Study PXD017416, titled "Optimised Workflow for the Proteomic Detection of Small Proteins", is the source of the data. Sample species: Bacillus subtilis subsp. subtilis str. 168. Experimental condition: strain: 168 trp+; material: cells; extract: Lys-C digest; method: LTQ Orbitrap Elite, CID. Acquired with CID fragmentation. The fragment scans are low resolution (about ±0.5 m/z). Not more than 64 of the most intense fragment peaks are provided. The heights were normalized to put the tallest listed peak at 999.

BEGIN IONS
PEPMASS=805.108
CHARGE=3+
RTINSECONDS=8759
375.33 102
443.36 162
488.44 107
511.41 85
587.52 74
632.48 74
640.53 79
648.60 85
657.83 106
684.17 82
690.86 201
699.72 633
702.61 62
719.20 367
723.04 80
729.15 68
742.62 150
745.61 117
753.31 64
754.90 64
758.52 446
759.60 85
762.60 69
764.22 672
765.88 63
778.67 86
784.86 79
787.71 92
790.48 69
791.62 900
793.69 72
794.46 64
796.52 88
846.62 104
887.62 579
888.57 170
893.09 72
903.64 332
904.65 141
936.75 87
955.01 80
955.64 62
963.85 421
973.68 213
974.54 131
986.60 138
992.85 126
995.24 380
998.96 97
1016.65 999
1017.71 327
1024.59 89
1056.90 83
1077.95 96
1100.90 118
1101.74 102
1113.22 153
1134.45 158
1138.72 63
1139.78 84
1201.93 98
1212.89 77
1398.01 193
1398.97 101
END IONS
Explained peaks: {"375.33": "y3", "488.44": "y4", "587.52": "y5", "632.48": "b5", "648.60": "b12-H2O++", "657.83": "b12++", "699.72": "y13++", "745.61": "b6", "758.52": "y7", "759.60": "y7 isotope", "764.22": "b14++", "784.86": "y15++", "846.62": "b7", "887.62": "y8", "888.57": "y8 isotope", "903.64": "b8", "904.65": "b8 isotope", "963.85": "b18++", "986.60": "y9", "1016.65": "b9", "1017.71": "b9 isotope", "1077.95": "b20++", "1100.90": "y10", "1101.74": "y10 isotope", "1134.45": "b21++", "1201.93": "y11", "1212.89": "b11", "1398.01": "y13", "1398.97": "y13 isotope"}
Match: [+43.0058]-RGVEFLTGLPVTNVEGNVIDLK
Posterior probability: 75%
Other candidates: nothing close